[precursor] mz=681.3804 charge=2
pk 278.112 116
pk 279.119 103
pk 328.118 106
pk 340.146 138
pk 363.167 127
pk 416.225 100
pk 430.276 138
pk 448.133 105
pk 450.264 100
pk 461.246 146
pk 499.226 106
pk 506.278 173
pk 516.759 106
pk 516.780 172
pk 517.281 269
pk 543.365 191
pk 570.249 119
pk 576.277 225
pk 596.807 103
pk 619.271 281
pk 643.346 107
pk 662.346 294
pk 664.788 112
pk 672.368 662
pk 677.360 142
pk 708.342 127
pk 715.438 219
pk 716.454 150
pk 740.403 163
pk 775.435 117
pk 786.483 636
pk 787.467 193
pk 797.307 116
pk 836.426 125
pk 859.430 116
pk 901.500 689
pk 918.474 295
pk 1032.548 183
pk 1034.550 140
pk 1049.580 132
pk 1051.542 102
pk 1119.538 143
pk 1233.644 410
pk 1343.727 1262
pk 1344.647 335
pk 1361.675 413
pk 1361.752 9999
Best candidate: KNAFDAATIAALR - 99%
Mods: none
Theoretical neutral mass: 1360.7463 Da
Error: -0.0 ppm
Share of listed intensity explained: 66%
Bonds covered: 6 of 12
Source protein: Methylglutaconyl-CoA hydratase (CCNA_02251, A0A0H3CA75)
Position in protein: 42-54
Neutral mass: 1360.746 Da
Assignments:
1361.752  precursor
901.500  y9
672.368  precursor-H2O(2+)
786.483  y8
1233.644  y12
576.277  b5
715.438  y7
543.365  y5
461.246  b4
430.276  y4

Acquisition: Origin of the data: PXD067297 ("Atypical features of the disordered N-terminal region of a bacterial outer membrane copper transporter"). This sample is of Caulobacter vibrioides NA1000 origin. Conditions of this sample: strain: NA1000; medium: PYE. The protease used was trypsin. Acquired on timsTOF Pro.